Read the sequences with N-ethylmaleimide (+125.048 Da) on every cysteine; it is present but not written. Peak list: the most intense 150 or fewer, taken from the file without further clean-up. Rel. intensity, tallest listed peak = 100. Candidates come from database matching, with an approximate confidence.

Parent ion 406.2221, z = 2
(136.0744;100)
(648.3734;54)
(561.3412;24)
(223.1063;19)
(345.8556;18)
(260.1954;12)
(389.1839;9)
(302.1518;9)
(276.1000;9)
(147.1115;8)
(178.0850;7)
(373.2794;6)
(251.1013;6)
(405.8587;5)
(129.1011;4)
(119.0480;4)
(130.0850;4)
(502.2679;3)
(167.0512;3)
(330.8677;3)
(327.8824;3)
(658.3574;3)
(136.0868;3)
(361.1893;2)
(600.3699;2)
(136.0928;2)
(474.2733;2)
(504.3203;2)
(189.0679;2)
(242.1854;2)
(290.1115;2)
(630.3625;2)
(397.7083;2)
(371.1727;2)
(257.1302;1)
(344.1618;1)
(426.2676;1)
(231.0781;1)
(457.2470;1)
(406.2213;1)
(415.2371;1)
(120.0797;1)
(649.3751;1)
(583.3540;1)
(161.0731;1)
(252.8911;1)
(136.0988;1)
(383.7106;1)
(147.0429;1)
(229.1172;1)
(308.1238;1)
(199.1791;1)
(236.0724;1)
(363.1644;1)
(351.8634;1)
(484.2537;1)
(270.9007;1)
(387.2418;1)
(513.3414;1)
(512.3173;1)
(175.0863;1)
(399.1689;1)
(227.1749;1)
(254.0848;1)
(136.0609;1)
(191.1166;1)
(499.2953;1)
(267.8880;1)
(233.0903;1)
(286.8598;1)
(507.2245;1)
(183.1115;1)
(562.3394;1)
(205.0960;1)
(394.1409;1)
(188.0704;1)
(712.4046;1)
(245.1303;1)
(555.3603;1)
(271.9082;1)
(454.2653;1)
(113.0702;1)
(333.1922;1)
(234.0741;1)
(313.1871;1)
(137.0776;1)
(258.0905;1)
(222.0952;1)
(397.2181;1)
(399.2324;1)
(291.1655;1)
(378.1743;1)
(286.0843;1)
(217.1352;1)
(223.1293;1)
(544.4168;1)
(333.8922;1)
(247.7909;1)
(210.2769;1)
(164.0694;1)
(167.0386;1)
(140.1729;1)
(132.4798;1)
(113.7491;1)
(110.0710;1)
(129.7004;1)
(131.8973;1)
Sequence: YSGMLLK (99%)
Elemental formula: C37H62N8O10S
Calculated mass: 810.4310 Da
Cleavages seen: 6 of 6
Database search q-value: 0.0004
Neutral mass: 810.430 Da
Residues whose order the peaks leave open: none
Ion assignments:
imm(Y) 136.0744
y6 648.3734
y5 561.3412
a2 223.1063
y2 260.1954
SGML internal 389.1839
GML internal 302.1518
SGM internal 276.1000
y1 147.1115
y3 373.2794
b2 251.1013
y1-18 129.1011
y1-17 130.0850
y4 504.3203
GM internal 189.0679
y2-18 242.1854
b3-18 290.1115
y6-18 630.3625
precursor-17^2 397.7083
precursor^2 406.2213
GMLL internal 415.2371
y6 13C 649.3751
GM-28 internal 161.0731
b3 308.1238
LL-28 internal 199.1791
LL internal 227.1749
b2-18 233.0903
y5 13C 562.3394
ML internal 245.1303
SGM-18 internal 258.0905
precursor-18^2 397.2181
ML-28 internal 217.1352

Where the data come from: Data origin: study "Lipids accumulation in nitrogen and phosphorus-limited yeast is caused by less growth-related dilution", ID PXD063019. The study's record names Yarrowia lipolytica and Rhodotorula toruloides. The protease used was trypsin. Fragmentation type: HCD.